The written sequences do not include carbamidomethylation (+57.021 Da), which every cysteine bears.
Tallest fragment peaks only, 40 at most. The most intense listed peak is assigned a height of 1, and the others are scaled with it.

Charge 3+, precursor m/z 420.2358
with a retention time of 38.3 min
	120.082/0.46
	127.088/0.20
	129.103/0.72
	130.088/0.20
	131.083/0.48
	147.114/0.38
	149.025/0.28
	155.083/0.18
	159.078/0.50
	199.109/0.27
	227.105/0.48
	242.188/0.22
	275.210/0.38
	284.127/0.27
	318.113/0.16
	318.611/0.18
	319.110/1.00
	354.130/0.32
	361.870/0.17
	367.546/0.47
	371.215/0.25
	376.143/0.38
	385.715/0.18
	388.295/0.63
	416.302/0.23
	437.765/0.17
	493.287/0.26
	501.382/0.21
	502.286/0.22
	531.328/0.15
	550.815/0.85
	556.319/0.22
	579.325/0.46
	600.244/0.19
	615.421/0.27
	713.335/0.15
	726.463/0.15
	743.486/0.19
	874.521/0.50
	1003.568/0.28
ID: TGPEMQNILKK
Confidence in the match: 99%
Modified residues: none | Calculated mass: 1257.6751 Da | Error: +8.3 ppm | Matched intensity: 69% | Backbone bonds with an ion: 10 of 10 | Taxon: Homo sapiens | Precursor neutral mass: 1257.686 Da | Stretches of unproven order: none
Assigned peaks: 147.114 is y(1), 275.210 is y(2), 388.295 is y(3), 501.382 is y(4), 615.421 is y(5), 743.486 is y(6), 874.521 is y(7), 437.765 is y(7)²⁺, 1003.568 is y(8), 502.286 is y(8)²⁺, 550.815 is y(9)²⁺, 367.546 is y(9)³⁺, 579.325 is y(10)²⁺, 159.078 is b(2), 129.103 is y(1)-H2O, 130.088 is y(1)-NH3, 726.463 is y(6)-NH3, 493.287 is y(8)-H2O²⁺, 131.083 is a(2), 127.088 is internal-GP-CO, 155.083 is internal-GP, 199.109 is internal-PE-CO, 227.105 is internal-PE, 242.188 is internal-LK, 284.127 is internal-GPE, 713.335 is internal-PEMQNI

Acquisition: Source species: Homo sapiens. The digest was prepared with trypsin. Fragmentation was carried out by HCD.